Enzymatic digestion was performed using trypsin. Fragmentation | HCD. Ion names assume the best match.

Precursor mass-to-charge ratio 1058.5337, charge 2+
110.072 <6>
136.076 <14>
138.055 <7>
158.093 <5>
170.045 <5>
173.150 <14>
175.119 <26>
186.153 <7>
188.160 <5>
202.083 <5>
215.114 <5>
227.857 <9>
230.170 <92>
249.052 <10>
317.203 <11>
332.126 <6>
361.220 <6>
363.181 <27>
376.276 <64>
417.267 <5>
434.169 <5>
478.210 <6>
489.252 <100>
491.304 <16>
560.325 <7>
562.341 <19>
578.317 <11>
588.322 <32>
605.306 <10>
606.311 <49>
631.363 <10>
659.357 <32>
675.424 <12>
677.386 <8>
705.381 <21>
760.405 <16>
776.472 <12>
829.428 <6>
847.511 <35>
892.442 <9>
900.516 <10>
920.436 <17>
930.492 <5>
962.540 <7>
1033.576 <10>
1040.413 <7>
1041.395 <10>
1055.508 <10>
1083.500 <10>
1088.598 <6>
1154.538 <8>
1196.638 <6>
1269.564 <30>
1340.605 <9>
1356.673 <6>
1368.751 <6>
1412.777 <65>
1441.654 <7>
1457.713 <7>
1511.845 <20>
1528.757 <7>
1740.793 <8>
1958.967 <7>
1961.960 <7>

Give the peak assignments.
376.276 y(1) | 491.304 y(2) | 562.341 y(3) | 675.424 y(4) | 776.472 y(5) | 847.511 y(6) | 962.540 y(7) | 1033.576 y(8) | 1196.638 y(9) | 1356.673 y(10) | 1457.713 y(11) | 1528.757 y(12) | 317.203 b(1) | 489.252 b(3) | 588.322 b(4) | 659.357 b(5) | 760.405 b(6) | 920.436 b(7) | 1083.500 b(8) | 1154.538 b(9) | 1269.564 b(10) | 1340.605 b(11) | 1441.654 b(12) | 1740.793 b(15) | 560.325 a(4) | 631.363 a(5) | 892.442 a(7) | 1055.508 a(8) | 136.076 imm. Y | 230.170 cleaved tag

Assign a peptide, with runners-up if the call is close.
[+229.1629]-SGDVATC[+57.0215]YADATLADK[+229.1629] (prob. 0.99)